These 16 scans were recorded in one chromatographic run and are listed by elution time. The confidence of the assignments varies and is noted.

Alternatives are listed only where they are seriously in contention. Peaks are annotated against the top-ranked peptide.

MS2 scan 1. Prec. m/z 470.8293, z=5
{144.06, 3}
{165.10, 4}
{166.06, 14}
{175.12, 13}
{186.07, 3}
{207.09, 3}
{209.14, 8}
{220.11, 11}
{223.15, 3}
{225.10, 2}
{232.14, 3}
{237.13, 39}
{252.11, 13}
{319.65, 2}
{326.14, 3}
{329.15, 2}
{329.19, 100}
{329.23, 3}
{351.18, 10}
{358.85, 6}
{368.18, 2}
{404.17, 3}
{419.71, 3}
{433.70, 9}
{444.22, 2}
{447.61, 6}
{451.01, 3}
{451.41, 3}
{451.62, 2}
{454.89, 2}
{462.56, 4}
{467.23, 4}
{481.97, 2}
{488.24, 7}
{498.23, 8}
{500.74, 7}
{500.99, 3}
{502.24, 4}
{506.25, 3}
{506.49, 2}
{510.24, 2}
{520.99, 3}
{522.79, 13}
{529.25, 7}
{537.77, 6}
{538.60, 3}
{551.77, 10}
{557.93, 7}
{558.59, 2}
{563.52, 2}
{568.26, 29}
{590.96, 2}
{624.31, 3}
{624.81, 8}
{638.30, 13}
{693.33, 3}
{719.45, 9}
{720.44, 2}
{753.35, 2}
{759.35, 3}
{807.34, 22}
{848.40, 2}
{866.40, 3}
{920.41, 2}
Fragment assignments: y3 (329.19); b2 (237.13); y10(2+) (568.26); y6 (638.30); internal HN (252.11); y1 (175.12); b10(2+) (551.77); b3 (351.18); b8(2+) (433.70); internal PERN(+0.98) (498.23); a2 (209.14); y11(2+) (624.81); y12(3+) (462.56); y3(2+) (165.10); precursor-H2O(5+) (467.23); y12(2+) (693.33); b8 (866.40); y20(5+) (451.01); internal HS-H2O (207.09); y2 (232.14); internal HS (225.10); b10(3+) (368.18); y6(2+) (319.65); y4 (444.22)
Ranking:
1. VHNPGHSHVHLPERN(+0.98)GHDPGR | probable

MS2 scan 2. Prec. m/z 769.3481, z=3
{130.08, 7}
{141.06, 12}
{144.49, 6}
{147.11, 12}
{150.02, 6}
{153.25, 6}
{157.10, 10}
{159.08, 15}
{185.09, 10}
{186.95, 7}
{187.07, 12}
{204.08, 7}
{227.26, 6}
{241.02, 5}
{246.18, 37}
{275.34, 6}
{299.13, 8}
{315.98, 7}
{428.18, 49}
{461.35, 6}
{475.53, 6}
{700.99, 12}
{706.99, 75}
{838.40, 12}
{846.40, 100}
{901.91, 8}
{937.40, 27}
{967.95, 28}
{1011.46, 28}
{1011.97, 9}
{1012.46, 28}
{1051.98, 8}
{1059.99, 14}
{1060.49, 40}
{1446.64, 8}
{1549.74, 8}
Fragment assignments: y15(2+) (846.40); y19(3+) (706.99); internal EPSN (428.18); y19(2+) isotope (1060.49); y2 (246.18); y17(2+) (967.95); y18(2+) (1011.46); a2 (159.08); y19(2+) (1059.99); b2 (187.07); y1 (147.11); internal PS-CO (157.10); internal PS (185.09); y16-H2O(2+) (901.91); internal PSN (299.13); y1-NH3 (130.08)
Ranking:
1. GEPSNEPSTETNKTQEQSDVK isolated at M+1 | probable

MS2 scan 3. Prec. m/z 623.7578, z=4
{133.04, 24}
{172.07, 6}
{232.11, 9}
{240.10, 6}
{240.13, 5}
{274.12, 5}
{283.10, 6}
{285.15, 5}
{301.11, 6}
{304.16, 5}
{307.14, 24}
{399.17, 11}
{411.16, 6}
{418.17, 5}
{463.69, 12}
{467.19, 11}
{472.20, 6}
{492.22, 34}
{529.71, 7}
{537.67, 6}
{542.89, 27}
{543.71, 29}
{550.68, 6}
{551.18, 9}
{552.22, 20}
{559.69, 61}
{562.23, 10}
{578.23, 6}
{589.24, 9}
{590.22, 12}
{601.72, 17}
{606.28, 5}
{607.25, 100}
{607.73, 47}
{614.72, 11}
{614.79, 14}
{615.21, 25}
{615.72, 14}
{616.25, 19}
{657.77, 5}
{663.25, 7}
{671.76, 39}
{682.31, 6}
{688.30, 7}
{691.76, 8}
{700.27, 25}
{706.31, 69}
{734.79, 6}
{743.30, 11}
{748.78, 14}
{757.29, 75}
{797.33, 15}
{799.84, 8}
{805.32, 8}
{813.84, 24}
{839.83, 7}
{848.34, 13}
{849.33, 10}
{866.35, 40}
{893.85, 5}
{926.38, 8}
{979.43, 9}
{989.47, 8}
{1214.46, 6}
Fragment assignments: y5 (607.25); b12(2+) (757.29); y6 (706.31); b9(2+) (607.73); y7 (866.35); b10(2+) (671.76); y4 (492.22); b8(2+) (543.71); b13(3+) (542.89); b11(2+) (700.27); b13(2+) (813.84); y2 (307.14); Imm-C(cam) (133.04); b6 (797.33); b12-NH3(2+) (748.78); y14(2+) (848.34); y5-NH3 (590.22); b7(2+) (463.69); b6(2+) (399.17); b11(3+) (467.19); y8 (979.43); b7 (926.38); b13-NH3(2+) (805.32); b11-NH3(2+) (691.76); y14-NH3(2+) (839.83); b10-NH3(2+) (663.25); b9 (1214.46); internal N(+0.98)GQ (301.11); b5 (682.31); internal GN (172.07); b14(2+) (893.85); internal GNL (285.15); y3-NH3 (418.17); internal LC(+57.02) (274.12)
Ranking:
1. HC(+57.02)RDIDEC(+57.02)QQGNLC(+57.02)VN(+0.98)GQC(+57.02)K | confident

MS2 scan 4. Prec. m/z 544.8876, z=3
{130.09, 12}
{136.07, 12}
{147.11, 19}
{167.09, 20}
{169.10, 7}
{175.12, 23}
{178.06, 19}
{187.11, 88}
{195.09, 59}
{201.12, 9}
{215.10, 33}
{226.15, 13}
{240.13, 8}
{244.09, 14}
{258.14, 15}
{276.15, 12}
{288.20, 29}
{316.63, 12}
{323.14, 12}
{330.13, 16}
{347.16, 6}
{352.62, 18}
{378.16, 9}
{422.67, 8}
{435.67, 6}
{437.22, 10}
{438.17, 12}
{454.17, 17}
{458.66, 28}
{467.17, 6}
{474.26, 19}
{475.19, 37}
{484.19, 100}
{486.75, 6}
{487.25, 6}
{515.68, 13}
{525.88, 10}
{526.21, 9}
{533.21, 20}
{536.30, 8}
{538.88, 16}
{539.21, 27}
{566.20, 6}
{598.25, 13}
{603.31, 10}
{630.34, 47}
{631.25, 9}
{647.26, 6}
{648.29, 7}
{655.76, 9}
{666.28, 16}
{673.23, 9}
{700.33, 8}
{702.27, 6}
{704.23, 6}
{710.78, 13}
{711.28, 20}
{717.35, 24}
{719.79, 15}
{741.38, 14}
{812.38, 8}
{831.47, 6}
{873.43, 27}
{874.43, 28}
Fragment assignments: b2 (195.09); y2 (288.20); b8(2+) (458.66); precursor-NH3(3+) (539.21); y6 (717.35); y1 (175.12); a2 (167.09); y12-NH3(2+) (711.28); y4 (474.26); b6(2+) (352.62); precursor-H2O(3+) (538.88); y12(2+) (719.79); y10(2+) (598.25); y12-H2O(2+) (710.78); b9(2+) (515.68); b3 (323.14); b4 (438.17); y13(3+) (525.88); y5 (603.31); y11(2+) (655.76); b12(2+) (673.23); y6-NH3 (700.33); b6 (704.23); y11-NH3(2+) (647.26)
Ranking:
1. GHQDLDPDNEGELR with a calcium ion in place of two protons (+37.947 Da); the site is not settled | probable

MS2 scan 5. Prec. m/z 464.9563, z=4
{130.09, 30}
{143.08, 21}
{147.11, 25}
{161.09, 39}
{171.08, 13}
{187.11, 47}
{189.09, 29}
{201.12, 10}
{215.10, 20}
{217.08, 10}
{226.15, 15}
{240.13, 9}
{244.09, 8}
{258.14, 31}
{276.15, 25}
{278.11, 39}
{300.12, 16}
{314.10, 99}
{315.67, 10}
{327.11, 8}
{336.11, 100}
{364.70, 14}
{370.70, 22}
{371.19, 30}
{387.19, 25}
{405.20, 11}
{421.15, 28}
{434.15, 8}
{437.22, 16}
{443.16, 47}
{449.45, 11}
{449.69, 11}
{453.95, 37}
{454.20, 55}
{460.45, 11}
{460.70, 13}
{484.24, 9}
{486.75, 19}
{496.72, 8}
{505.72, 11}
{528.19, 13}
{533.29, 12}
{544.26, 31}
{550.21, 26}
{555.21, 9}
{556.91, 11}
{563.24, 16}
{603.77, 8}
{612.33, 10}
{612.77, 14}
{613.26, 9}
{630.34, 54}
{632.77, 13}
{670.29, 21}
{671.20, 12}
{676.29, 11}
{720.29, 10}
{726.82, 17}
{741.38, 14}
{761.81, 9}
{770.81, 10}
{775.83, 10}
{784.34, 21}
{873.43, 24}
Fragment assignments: y5 (630.34); internal VD-CO (187.11); a2 (161.09); y9(2+) (544.26); y2-H2O (258.14); y1-NH3 (130.09); y6-NH3(2+) (371.19); b2 (189.09); y2 (276.15); y1 (147.11); y3-H2O (387.19); y7 (873.43); y6-H2O(2+) (370.70); y13(2+) (784.34); y11(2+) (670.29); internal VD (215.10); y8(2+) (486.75); b13(2+) (726.82); y7(2+) (437.22); internal PK (226.15); y6-NH3 (741.38); precursor-NH3(4+) (460.70); b2-H2O (171.08); y4 (533.29); y14(3+) (556.91); precursor-H2O(4+) (460.45); y13-NH3(2+) (775.83); internal TD (217.08); y5(2+) (315.67); y5-H2O (612.33); internal PKEE (484.24); internal DQ (244.09)
Ranking:
1. TSTDLDVDVDQPKEEK with a potassium ion in place of a proton (+37.956 Da); the site is not settled | probable

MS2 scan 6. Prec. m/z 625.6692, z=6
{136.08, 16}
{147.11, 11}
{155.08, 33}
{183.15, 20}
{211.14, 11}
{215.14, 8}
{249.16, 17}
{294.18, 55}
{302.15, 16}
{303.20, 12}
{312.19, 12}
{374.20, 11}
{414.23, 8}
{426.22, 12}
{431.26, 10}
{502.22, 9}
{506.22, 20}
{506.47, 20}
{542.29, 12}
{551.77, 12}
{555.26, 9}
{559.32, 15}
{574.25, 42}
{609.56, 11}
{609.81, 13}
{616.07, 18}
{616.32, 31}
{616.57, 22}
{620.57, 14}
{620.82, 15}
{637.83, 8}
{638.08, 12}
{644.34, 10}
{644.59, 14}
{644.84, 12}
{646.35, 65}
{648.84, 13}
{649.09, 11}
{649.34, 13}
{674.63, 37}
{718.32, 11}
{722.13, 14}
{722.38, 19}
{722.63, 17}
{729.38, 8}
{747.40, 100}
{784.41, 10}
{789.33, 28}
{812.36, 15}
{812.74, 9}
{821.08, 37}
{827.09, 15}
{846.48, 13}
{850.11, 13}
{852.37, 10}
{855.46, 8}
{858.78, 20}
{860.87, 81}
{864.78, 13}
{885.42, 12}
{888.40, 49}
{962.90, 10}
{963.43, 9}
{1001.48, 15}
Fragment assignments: y7 (747.40); y6 (646.35); internal TLP-H2O (294.18); a2 (249.16); Imm-Y (136.08); b22(3+) (827.09); y5 (559.32); b23(3+) (864.78); internal TLP (312.19); y5-NH3 (542.29); y3 (303.20); b7 (885.42); y7(2+) (374.20); y1 (147.11); y4 (431.26); y4-NH3 (414.23); y7-H2O (729.38)
Ranking:
1. LYQHSQQPGKALGTH(+57.02)VIHSTHTLPLTVTSQQGVK | unlikely
2. LYQHSQQPGKALGTHVIHSTH(+57.02)TLPLTVTSQQGVK | unlikely
3. LYQHSQQPGKALGTHVIH(+57.02)STHTLPLTVTSQQGVK | unlikely
4. LYQHSQQPGK(+57.02)ALGTHVIHSTHTLPLTVTSQQGVK | unlikely
The fragments leave the site open.

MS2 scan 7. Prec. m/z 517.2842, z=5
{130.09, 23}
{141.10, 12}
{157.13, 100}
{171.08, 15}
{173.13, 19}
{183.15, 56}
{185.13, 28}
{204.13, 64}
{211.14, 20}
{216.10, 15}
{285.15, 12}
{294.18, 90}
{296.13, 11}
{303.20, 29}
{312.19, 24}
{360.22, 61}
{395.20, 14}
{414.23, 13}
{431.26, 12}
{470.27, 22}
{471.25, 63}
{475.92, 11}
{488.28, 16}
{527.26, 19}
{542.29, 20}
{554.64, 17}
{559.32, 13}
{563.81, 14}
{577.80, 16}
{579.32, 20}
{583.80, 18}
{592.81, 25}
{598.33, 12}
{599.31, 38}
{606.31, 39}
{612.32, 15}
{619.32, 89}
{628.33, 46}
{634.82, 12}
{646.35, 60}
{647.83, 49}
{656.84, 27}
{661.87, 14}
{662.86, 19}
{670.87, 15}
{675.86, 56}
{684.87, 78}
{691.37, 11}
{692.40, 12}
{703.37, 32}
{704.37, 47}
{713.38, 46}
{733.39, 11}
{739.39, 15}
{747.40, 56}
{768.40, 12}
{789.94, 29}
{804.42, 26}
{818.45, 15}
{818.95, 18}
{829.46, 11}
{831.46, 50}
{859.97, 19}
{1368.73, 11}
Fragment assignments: no assignments
Ranking: no reliable match

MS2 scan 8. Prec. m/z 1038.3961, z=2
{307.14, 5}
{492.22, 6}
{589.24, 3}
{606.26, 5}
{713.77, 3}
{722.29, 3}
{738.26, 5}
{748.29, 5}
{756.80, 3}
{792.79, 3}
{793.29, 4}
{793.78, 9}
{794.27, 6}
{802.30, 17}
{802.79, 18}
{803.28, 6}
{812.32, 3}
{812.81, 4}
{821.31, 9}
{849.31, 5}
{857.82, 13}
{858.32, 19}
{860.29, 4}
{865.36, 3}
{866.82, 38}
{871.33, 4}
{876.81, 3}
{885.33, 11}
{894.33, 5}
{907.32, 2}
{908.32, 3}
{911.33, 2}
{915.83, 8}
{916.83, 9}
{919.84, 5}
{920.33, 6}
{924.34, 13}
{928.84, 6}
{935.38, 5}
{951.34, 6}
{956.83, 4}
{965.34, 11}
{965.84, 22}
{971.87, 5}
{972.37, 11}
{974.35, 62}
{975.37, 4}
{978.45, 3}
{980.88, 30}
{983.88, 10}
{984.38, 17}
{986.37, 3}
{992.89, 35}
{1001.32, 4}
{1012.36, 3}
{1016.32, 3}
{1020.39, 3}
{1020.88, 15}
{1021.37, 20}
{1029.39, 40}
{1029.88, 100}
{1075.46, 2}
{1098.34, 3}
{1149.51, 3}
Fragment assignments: no assignments
Ranking: none found

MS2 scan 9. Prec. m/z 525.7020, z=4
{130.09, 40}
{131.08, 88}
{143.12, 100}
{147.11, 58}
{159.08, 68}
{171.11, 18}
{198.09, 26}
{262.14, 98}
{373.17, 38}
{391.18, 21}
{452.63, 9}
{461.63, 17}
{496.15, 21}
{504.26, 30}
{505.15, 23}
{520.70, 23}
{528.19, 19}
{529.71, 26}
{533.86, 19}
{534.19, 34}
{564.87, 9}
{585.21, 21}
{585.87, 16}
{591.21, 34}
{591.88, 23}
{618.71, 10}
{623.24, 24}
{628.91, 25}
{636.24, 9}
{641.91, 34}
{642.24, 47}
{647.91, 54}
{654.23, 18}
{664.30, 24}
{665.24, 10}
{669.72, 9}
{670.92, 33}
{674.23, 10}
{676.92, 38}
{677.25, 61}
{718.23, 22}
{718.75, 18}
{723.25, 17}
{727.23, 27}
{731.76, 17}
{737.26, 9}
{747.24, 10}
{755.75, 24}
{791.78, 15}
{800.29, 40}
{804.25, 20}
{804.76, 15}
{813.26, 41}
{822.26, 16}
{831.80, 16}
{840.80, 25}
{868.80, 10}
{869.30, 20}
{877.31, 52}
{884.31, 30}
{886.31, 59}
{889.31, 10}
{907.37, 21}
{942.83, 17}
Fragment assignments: internal GL-CO (143.12); y2 (262.14); a2 (131.08); b2 (159.08); y17(3+) isotope (677.25); y14(2+) (886.31); y1 (147.11); y16(3+) (647.91); y14-H2O(2+) (877.31); y1-NH3 (130.09); y12(2+) (800.29); y3-H2O (373.17); y17(3+) (676.92); y14(3+) (591.21); y4 (504.26); b3-H2O (198.09); y15(3+) (628.91); y5 (664.30); y3 (391.18); y12(3+) (533.86); internal GL (171.11); b13(2+) (718.75); b12(2+) (654.23); y11(2+) (731.76); y11-NH3(2+) (723.25)
Ranking:
1. ASGLGDHC(+57.02)EDINEC(+57.02)LEDK with a calcium ion in place of two protons (+37.947 Da) (unlocalised) | probable

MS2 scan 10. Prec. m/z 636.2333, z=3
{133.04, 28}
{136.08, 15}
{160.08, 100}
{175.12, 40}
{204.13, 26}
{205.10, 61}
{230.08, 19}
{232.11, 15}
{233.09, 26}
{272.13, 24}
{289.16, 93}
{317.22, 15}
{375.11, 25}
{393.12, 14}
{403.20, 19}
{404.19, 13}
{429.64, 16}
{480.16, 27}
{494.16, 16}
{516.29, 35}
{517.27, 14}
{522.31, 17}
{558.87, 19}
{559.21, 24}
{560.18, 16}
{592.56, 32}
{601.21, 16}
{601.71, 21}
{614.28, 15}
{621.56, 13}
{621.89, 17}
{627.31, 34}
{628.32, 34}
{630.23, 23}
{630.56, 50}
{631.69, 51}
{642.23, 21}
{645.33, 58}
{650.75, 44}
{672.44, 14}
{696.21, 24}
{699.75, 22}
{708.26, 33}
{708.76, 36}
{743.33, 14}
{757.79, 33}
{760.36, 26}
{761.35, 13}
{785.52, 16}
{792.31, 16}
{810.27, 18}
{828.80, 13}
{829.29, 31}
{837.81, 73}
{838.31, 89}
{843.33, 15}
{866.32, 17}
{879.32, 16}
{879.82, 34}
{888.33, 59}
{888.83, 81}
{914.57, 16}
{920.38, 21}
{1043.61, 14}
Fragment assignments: no assignments
Ranking: no confident match

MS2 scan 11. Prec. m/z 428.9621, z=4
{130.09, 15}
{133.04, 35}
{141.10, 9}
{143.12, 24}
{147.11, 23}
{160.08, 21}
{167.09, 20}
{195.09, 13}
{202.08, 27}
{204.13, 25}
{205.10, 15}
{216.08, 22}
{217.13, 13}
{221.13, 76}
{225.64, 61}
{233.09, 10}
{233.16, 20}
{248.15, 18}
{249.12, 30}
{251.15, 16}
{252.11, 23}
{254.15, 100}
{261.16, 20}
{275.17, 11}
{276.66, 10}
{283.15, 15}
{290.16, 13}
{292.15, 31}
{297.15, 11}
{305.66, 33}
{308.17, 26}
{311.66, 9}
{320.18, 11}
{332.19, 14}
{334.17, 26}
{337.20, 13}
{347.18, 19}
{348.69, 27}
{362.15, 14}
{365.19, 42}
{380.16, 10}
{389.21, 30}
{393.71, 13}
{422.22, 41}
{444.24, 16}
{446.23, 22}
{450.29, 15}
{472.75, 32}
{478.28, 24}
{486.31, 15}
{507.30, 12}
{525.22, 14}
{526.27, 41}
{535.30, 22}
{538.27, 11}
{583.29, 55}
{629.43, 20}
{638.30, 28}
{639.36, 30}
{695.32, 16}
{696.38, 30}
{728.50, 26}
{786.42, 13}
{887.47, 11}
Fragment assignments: no assignments
Ranking: no reliable match

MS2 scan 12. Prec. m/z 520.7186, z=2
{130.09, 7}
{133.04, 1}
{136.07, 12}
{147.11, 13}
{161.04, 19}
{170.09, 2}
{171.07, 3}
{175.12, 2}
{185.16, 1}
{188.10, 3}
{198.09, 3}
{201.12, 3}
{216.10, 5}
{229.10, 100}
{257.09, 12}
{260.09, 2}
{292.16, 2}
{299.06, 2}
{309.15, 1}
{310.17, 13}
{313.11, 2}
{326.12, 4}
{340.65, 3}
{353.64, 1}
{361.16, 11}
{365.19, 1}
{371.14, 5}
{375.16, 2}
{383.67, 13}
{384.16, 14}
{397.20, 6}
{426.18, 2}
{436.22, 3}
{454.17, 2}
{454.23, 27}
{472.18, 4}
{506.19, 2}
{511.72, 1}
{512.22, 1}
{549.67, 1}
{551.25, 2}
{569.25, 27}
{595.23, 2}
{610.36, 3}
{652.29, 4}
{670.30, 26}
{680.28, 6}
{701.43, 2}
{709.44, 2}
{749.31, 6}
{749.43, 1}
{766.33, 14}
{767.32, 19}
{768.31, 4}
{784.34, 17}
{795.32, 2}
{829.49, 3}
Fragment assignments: no assignments
Ranking: unknown

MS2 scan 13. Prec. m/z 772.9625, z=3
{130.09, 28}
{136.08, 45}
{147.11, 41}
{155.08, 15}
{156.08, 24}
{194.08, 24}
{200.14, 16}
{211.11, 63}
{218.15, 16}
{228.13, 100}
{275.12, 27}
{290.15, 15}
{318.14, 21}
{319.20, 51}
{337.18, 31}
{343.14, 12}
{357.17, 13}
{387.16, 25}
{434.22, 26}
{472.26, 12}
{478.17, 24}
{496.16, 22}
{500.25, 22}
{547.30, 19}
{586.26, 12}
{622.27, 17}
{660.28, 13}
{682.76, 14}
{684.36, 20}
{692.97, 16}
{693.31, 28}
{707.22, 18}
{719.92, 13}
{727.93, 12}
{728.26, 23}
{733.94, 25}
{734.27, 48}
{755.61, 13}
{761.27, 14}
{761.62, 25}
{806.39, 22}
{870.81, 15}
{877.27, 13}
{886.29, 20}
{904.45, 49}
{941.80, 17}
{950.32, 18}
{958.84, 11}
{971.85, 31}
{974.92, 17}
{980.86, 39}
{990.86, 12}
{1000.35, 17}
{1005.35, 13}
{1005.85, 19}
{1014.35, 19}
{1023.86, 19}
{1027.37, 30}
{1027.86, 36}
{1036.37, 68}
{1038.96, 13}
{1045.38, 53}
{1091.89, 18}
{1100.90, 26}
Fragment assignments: b2 (228.13); y17-H2O(2+) (1036.37); b2-NH3 (211.11); y17(2+) (1045.38); y3 (319.20); y8 (904.45); Imm-Y (136.08); y1 (147.11); y16(2+) (980.86); y16-H2O(2+) (971.85); y1-NH3 (130.09); y4 (434.22); y18-NH3(2+) (1100.90); y6 (684.36); y5 (547.30); y2 (218.15); a2 (200.14); y14(2+) (870.81); b3 (357.17); b14-NH3(2+) (877.27)
Ranking:
1. VQEGYTC(+57.02)DC(+57.02)FDGYHLDTAK with a calcium ion in place of two protons (+37.947 Da) (unlocalised) | probable

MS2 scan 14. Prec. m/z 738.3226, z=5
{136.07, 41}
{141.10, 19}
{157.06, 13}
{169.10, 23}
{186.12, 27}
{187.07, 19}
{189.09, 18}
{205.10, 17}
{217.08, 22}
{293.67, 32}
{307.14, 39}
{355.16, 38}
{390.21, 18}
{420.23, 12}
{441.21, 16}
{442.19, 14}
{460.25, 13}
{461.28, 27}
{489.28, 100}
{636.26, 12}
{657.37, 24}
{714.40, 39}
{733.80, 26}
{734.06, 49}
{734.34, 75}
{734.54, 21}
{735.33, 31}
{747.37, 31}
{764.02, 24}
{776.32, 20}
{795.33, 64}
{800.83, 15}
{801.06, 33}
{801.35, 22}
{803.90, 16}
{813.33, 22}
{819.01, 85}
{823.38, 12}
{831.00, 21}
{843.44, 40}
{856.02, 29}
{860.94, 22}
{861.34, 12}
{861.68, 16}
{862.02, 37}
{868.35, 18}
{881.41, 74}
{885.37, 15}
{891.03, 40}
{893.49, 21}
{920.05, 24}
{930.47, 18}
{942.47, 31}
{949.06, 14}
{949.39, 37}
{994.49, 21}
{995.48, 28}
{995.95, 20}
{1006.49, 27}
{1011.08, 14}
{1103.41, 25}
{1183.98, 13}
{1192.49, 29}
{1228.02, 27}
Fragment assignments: b5 (489.28); y21(3+) (819.01); y6 (734.34); y7 (881.41); y20(3+) (795.33); Imm-Y (136.07); y23(3+) (891.03); b9 (843.44); b8 (714.40); y2 (307.14); internal PAGE (355.16); y25(3+) isotope (949.39); y22(3+) (862.02); b6(2+) (293.67); y20(2+) (1192.49); y21(2+) (1228.02); a5 (461.28); b2 (186.12); y24(3+) (920.05); b7 (657.37); b2-NH3 (169.10); internal ES (217.08); y8 (994.49); y19(3+) (776.32); internal GE (187.07); y14(2+) (868.35); b10 (930.47); b4 (390.21); internal ES-CO (189.09); internal GF (205.10); y7(2+) (441.21); internal PAGES (442.19); y25(3+) (949.06); y27(3+) (1011.08); y20-NH3(2+) (1183.98); y3 (420.23)
Ranking:
1. GKGFVPAGESSSEAGGENYKDADEC(+57.02)LLFGQEIC(+57.02)K with a potassium ion in place of a proton (+37.956 Da); the site is not settled | probable

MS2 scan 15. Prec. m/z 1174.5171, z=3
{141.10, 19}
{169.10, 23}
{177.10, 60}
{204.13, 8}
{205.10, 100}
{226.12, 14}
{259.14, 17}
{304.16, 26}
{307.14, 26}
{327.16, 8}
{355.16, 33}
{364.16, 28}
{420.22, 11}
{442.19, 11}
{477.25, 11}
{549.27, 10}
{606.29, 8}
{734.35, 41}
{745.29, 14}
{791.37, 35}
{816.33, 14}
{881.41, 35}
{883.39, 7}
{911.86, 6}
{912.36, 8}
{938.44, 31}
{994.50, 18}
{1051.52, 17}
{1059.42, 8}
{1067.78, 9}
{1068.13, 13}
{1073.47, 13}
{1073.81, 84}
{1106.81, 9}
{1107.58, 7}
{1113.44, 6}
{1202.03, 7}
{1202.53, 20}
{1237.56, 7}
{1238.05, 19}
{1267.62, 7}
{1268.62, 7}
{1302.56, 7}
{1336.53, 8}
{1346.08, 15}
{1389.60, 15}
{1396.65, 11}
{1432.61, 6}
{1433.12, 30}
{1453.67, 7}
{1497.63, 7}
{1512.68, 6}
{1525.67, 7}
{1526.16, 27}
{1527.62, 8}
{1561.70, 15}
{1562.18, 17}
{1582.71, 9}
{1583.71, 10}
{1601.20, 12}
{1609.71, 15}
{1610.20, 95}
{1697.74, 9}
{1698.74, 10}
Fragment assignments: no assignments
Ranking: unidentified

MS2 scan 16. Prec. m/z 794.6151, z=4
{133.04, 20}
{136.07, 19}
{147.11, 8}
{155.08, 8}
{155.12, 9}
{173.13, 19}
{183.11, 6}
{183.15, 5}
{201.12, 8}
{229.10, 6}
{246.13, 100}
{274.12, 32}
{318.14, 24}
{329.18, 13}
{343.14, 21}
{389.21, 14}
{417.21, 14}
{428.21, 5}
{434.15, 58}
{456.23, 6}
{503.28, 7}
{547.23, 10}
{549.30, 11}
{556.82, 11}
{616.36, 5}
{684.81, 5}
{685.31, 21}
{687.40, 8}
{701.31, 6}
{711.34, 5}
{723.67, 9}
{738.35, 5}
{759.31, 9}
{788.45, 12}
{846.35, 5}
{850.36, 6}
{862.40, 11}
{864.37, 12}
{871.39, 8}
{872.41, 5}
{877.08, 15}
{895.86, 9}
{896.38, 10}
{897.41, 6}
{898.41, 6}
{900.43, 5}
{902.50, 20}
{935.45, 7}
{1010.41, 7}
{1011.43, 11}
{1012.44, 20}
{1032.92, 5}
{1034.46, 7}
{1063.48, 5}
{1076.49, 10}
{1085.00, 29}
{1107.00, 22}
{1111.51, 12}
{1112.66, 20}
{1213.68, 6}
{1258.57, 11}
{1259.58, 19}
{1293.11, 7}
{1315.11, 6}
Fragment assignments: a2 (246.13); b3 (434.15); b2 (274.12); internal PGY (318.14); y19(2+) (1107.00); y8 (902.50); a1 (133.04); Imm-Y (136.07); y23(3+) (877.08); internal PGYV (417.21); internal LNT (329.18); b7 (864.37); y7 (788.45); y10(2+) (556.82); b4 (547.23); y1 (147.11); y6 (687.40); internal PG (155.08); y4 (503.28); y23(2+) (1315.11); b6 (701.31); y11 (1213.68); b7-H2O (846.35); y19(3+) (738.35); y5 (616.36)
Ranking:
1. C(+57.02)LC(+57.02)LPGYVPSDKPNYC(+57.02)TPLNTALNLEK + a calcium ion in place of two protons (+37.947 Da) (site open) | probable

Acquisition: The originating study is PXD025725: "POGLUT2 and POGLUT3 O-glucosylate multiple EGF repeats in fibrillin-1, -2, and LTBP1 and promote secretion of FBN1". This sample is of Homo sapiens origin. The study maps O-glucosylation of EGF repeats on fibrillin-1, fibrillin-2 and LTBP1 by the O-glucosyltransferases POGLUT2 and POGLUT3. Endogenous FBN1 immunoprecipitated from primary dermal fibroblast medium and recombinant protein fragments expressed in wild-type or POGLUT2/3 double-knockout HEK293T cells were digested and analysed by LC-MS/MS to find and quantify modified peptides. Sample details: strain: HEK293T; material: recombinant protein purified from conditioned medium; genotype: wild type; protein: LTBP1. The peptides result from digestion with trypsin. The measurements used Q Exactive as the mass spectrometer and HCD for fragmentation.